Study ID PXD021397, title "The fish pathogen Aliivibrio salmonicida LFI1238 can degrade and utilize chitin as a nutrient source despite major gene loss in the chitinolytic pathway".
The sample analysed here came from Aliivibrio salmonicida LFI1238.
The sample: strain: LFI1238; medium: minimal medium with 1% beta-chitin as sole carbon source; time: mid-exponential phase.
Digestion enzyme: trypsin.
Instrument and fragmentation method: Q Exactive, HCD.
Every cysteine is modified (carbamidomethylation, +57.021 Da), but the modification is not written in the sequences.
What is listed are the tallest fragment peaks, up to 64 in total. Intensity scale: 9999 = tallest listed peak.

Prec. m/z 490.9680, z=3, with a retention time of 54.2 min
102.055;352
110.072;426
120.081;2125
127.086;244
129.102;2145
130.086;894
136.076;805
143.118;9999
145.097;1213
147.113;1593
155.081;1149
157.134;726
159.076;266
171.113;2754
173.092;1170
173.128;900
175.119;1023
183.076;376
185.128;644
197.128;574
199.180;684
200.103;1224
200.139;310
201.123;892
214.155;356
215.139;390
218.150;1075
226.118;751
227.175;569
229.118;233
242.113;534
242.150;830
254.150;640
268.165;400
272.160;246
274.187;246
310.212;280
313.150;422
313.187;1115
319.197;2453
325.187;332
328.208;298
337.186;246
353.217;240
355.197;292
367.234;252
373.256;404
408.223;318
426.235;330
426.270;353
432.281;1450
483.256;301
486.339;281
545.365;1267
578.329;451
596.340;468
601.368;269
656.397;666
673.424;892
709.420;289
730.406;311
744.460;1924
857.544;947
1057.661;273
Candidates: {"GIATASLLAQIITAK": "firm, 99%"}
Precursor error: +0.3 ppm
Matched intensity: 78%
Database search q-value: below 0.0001
Observed mass: 1469.882 Da
Ions assigned:
* 147.11 = y1
* 218.15 = y2
* 319.20 = y3
* 432.28 = y4
* 545.37 = y5
* 673.42 = y6
* 744.46 = y7
* 857.54 = y8
* 1057.66 = y10
* 171.11 = b2
* 242.15 = b3
* 129.10 = y1-H2O
* 130.09 = y1-NH3
* 200.14 = y2-H2O
* 201.12 = y2-NH3
* 656.40 = y6-NH3
* 328.21 = y6-H2O++
* 325.19 = b4-H2O
* 483.26 = b6-H2O
* 596.34 = b7-H2O
* 709.42 = b8-H2O
* 143.12 = a2
* 214.16 = a3
* 145.10 = int. AT-CO
* 155.08 = int. AT-H2O
* 157.13 = int. IA-CO
* 159.08 = int. AS
* 173.09 = int. AT
* 185.13 = int. IA
* 197.13 = int. IT-H2O
* 199.18 = int. LL-CO
* 200.10 = int. AQ
* 215.14 = int. IT
* 227.18 = int. LL
* 254.15 = int. ASL-H2O
* 272.16 = int. ASL
* 313.19 = int. LAQ
* 426.27 = int. LLAQ